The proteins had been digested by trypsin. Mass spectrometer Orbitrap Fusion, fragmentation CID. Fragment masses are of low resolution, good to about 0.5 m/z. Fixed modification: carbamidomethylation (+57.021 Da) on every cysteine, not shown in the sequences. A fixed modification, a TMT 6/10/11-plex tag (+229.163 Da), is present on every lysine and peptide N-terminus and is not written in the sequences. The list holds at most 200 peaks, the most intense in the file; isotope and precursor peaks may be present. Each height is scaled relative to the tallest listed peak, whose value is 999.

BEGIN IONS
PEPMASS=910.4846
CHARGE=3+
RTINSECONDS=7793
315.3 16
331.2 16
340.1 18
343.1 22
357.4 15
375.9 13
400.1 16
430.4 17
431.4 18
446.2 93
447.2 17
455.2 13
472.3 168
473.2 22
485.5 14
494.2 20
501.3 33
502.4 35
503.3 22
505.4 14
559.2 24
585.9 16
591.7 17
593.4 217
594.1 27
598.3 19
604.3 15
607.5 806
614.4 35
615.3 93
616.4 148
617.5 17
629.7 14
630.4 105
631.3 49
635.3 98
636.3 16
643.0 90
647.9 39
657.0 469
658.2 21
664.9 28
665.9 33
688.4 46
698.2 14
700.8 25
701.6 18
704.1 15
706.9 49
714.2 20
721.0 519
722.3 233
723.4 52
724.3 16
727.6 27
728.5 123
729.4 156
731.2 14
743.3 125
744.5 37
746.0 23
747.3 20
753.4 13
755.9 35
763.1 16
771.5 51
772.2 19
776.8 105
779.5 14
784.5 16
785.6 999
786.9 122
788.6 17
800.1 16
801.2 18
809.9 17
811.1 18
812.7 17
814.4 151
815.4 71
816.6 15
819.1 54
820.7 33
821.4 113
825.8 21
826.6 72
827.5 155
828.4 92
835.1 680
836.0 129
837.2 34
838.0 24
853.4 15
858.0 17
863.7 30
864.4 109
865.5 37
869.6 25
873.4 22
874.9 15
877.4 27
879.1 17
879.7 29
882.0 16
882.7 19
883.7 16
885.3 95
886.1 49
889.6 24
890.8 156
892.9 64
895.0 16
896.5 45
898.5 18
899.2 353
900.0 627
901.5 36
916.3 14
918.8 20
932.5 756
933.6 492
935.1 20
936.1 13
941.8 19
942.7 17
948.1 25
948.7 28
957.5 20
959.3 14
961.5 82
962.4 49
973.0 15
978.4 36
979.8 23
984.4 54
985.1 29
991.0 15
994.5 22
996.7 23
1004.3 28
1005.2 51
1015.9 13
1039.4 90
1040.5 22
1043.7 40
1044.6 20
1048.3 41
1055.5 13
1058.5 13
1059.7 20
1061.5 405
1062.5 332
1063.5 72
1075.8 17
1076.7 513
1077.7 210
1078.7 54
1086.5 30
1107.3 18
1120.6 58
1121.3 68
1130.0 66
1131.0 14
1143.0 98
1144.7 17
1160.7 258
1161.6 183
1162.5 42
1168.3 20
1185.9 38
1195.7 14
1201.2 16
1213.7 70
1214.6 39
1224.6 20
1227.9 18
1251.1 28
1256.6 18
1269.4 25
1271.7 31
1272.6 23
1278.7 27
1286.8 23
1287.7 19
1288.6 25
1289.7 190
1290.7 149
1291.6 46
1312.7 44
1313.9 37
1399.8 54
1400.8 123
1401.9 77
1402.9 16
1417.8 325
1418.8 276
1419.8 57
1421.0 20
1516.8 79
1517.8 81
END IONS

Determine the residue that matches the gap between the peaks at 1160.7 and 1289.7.
With a residue mass of 129.0, glutamate (E) matches the gap of 129.0.

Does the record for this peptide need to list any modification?
No, none to report.

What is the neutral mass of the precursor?
(m/z − 1.00728) × 3 = 2728.432 Da.

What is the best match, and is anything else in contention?
TDLALAFDHVQEVEPISYPVTR [very strong]

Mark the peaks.
y4 472.3 | y5 +Y 635.3 | y6 +S 722.3 | y8 +PI 932.5 | y9 +E 1061.5 | y10 +V 1160.7 | y11 +E 1289.7 | y12 +Q 1417.8 | y13 +V 1516.8 | y14++ +H 827.5 | y15++ +D 885.3 | y20++ 1143.0 | b2 +TD 446.2 | b3 +L 559.2 | b4 +A 630.4 | b5 +L 743.3 | b6 +A 814.4 | b7 +F 961.5 | b8 +D 1076.7 | b9 +H 1213.7 | b9++ 607.5 | b10 +V 1312.7 | b10++ 657.0 | b11++ +Q 721.0 | b12++ +E 785.6 | b13++ +V 835.1 | b14++ +E 899.2 | b2 isotope 447.2 | y4 isotope 473.2 | b4 isotope 631.3 | y5 isotope 636.3 | y6 isotope 723.4 | b5 isotope 744.5 | b6 isotope 815.4 | y8 isotope 933.6 | b7 isotope 962.4 | y9 isotope 1062.5 | b8 isotope 1077.7 | y10 isotope 1161.6 | b9 isotope 1214.6 | y11 isotope 1290.7 | y12 isotope 1418.8 | y13 isotope 1517.8